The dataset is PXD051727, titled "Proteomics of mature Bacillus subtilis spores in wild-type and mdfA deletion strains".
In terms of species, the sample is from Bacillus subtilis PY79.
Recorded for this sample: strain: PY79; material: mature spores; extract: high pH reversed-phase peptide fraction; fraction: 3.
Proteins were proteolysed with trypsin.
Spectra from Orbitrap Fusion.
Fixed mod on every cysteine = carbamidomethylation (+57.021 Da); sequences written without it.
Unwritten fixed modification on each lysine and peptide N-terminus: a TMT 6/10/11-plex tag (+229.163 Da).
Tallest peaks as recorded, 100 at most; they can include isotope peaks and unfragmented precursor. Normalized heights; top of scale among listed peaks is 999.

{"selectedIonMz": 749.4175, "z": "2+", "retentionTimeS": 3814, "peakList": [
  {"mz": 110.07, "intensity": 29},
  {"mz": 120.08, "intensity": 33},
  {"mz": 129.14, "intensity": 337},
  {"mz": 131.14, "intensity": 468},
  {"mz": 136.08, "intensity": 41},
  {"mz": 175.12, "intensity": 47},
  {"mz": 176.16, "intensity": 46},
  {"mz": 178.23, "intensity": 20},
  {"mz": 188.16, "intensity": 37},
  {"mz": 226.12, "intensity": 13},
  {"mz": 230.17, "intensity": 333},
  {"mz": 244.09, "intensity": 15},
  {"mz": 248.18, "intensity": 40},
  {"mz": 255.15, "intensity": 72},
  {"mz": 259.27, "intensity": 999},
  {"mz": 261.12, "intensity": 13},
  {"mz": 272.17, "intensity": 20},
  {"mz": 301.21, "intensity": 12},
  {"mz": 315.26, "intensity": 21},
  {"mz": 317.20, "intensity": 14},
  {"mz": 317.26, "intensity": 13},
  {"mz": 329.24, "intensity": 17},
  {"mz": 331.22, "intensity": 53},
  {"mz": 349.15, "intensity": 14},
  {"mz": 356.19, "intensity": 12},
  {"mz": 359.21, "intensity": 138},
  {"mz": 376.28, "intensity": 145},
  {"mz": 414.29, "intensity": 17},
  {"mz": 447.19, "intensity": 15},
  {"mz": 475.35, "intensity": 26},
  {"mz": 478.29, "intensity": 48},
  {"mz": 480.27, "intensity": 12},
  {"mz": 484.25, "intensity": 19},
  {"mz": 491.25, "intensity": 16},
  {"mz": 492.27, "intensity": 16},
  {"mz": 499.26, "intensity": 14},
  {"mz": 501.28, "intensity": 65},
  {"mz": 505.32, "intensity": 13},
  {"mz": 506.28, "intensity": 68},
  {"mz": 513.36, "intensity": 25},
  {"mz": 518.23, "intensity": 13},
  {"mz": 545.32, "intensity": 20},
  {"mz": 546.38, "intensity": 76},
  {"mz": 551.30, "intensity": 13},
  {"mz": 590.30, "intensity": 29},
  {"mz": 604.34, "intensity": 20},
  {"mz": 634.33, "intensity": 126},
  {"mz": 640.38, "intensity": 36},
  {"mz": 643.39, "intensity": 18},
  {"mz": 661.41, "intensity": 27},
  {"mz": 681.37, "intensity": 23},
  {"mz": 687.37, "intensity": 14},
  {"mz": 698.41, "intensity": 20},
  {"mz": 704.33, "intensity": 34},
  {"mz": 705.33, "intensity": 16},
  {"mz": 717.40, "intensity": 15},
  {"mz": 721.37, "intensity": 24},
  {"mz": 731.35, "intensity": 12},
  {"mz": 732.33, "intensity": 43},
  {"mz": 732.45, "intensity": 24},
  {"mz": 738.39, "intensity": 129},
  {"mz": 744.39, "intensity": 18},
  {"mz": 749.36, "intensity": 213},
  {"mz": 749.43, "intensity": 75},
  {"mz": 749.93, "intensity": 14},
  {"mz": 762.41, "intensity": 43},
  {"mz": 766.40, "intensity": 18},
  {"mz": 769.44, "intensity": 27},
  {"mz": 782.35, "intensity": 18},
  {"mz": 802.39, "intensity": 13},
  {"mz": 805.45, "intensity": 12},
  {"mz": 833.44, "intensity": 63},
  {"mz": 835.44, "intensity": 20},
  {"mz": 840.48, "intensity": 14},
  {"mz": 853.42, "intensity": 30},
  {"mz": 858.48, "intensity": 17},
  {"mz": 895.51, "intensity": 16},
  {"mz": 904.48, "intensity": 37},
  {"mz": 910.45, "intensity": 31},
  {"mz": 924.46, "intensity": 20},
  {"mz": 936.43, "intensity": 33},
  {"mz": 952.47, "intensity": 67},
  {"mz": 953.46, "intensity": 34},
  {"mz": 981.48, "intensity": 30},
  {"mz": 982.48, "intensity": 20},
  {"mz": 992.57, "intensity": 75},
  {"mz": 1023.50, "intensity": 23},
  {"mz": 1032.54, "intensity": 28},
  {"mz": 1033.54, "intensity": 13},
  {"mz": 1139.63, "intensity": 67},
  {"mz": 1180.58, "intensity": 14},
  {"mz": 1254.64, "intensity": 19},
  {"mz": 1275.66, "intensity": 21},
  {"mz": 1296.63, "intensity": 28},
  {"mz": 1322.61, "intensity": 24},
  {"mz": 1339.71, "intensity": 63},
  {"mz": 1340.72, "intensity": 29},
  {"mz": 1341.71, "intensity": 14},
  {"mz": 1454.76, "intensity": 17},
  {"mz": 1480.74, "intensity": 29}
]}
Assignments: 131.14 -> reporter, 129.14 -> reporter, 230.17 -> tag ion, 376.28 -> y1, 359.21 -> b1, 546.38 -> y3, 992.57 -> y7, 506.28 -> b2, 952.47 -> b6, 1139.63 -> y8, 331.22 -> a1, 478.29 -> a2, 136.08 -> Imm-Y, 120.08 -> Imm-F, 661.41 -> y4, 475.35 -> y2, 732.45 -> y5, 1023.50 -> b7, 766.40 -> b4, 643.39 -> y4-H2O, 895.51 -> y6, 447.19 -> internal PYAD, 518.23 -> internal PYADA
Proposed sequence: EFPYADAVK
Est. probability: 90%
Modified residues: only the fixed ones; Formula: C65[13C]8H110N12[15N]2O19; Calculated mass: 1496.8281 Da; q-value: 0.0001; Taxon: Bacillus subtilis